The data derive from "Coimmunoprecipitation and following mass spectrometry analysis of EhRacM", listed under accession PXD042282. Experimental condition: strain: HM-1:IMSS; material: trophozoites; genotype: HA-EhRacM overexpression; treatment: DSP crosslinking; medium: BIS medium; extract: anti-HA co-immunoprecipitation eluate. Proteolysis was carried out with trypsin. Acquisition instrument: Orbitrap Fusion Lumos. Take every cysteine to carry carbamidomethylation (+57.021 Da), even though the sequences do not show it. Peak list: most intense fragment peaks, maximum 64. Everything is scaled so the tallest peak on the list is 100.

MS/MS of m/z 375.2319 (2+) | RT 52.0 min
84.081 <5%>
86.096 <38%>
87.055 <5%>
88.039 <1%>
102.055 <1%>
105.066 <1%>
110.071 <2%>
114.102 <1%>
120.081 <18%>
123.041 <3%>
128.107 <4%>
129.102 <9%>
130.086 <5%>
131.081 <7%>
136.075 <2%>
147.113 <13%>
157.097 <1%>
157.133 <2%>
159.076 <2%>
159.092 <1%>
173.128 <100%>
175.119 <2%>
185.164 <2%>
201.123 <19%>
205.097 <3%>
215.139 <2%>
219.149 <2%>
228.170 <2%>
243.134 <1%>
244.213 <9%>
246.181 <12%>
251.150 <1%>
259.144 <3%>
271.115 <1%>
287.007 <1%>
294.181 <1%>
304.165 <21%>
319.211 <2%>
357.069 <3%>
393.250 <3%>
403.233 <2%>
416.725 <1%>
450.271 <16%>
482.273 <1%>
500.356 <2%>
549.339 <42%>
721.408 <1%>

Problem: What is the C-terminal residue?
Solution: Lysine, i.e. K.

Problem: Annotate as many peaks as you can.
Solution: imm. K-NH3 at 84.08, imm. L/I at 86.10, imm. F at 120.08, y1-H2O+ at 129.10, y1-NH3+ at 130.09, y1+ at 147.11, VG internal at 157.10, a2+ at 173.13, b2+ at 201.12, GF internal at 205.10, y2-H2O+ at 228.17, y2+ at 246.18, VGF internal at 304.17, y3+ at 393.25, VGFV internal at 403.23, y4+ at 450.27, y5+ at 549.34

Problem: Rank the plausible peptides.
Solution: SIVGFVK
How sure: confident, 99%

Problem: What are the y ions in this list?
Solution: y1, y2, y3, y4 and y5.

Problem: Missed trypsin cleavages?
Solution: No, none.

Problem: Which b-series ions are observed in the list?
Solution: b2.

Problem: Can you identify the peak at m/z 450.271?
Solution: The ion observed at m/z 450.271 is y4+. It represents the last 4 residues (GFVK), charge 1+.